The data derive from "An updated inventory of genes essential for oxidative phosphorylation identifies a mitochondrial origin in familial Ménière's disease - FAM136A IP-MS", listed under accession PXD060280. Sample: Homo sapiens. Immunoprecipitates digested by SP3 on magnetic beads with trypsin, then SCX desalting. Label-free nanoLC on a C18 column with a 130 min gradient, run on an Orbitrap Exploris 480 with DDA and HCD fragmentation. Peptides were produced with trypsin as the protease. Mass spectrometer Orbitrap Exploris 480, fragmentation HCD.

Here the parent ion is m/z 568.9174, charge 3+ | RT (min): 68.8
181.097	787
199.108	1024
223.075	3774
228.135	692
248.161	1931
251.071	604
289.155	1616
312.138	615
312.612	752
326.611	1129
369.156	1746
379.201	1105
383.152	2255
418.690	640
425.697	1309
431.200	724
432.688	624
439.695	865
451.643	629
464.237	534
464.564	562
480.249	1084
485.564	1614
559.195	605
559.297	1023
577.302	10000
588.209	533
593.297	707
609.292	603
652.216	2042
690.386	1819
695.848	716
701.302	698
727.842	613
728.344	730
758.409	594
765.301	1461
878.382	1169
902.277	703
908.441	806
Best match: C[+47.9847]VDDHM[+15.9949]HLIPTMTK
Assignment confidence: probable, 85%
Modified residues: trioxidation on C1 and oxidation on M6
Elemental formula: C69H113N19O25S3
Calculated mass: 1703.7317 Da
Precursor error: -0.8 ppm
Intensity explained: 59%
Source protein: Protein FAM136A (FAM136A, Q96C01)
Taxon: Homo sapiens
Precursor neutral mass: 1703.730 Da
Fragment annotation:
  181.10 y3-H2O 2+
  199.11 PT internal
  223.08 a2
  248.16 y2
  251.07 b2
  289.16 y5 2+
  379.20 y3
  431.20 PTMT internal
  451.64 b7 2+
  480.25 y4
  485.56 y12 3+
  559.30 y5-H2O
  577.30 y5
  690.39 y6
  695.85 y12-CH4SO 2+
  727.84 y12 2+
  728.34 y12 2+ isotope
  902.28 b7